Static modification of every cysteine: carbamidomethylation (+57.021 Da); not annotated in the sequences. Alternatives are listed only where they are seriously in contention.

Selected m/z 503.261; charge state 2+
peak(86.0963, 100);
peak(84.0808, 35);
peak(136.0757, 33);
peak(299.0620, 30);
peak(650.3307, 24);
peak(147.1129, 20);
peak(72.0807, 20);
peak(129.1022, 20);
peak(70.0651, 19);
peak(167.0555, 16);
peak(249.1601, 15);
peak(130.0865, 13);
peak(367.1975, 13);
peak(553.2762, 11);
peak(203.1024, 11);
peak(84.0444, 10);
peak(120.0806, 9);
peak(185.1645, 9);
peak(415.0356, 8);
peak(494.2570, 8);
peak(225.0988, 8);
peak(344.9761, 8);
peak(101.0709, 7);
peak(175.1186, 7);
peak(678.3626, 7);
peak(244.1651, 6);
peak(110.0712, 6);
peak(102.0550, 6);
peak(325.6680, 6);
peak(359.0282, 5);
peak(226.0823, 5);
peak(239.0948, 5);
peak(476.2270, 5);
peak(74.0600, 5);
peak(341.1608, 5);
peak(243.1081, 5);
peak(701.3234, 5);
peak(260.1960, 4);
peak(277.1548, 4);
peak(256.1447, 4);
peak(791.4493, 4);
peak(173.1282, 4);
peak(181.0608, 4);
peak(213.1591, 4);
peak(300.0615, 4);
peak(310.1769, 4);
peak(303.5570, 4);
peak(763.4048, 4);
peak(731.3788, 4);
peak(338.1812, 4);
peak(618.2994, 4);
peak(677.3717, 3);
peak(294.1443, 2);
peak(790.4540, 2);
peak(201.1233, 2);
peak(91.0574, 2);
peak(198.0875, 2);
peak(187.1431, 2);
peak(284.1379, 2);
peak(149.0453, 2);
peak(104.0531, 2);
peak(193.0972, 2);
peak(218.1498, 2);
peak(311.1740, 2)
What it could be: {"QNLPWGYK": "very high, 99%"}
Modified residues: none; Theoretical neutral mass: 1004.5080 Da; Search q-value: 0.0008; Taxon: Homo sapiens; Specificity: one end was not made by the enzyme; Residues whose order the peaks leave open: Q1-N2
Fragment annotation: 70.0651 (imm. P), 84.0444 (imm. Q-NH3), 84.0808 (imm. K-NH3), 86.0963 (imm. L/I), 101.0709 (a1), 129.1022 (y1-H2O), 130.0865 (y1-NH3), 136.0757 (imm. Y), 147.1129 (y1), 225.0988 (b2-H2O), 226.0823 (b2-NH3), 243.1081 (b2), 256.1447 (internal-PW-CO), 284.1379 (internal-PW), 310.1769 (y2), 325.6680 (y5 2+), 338.1812 (b3-H2O), 341.1608 (internal-PWG), 367.1975 (y3), 494.2570 (precursor-H2O 2+), 553.2762 (y4), 650.3307 (y5), 763.4048 (y6)

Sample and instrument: Sample: Homo sapiens. Enzyme used for proteolysis: trypsin. Measured on Q Exactive HF (HCD).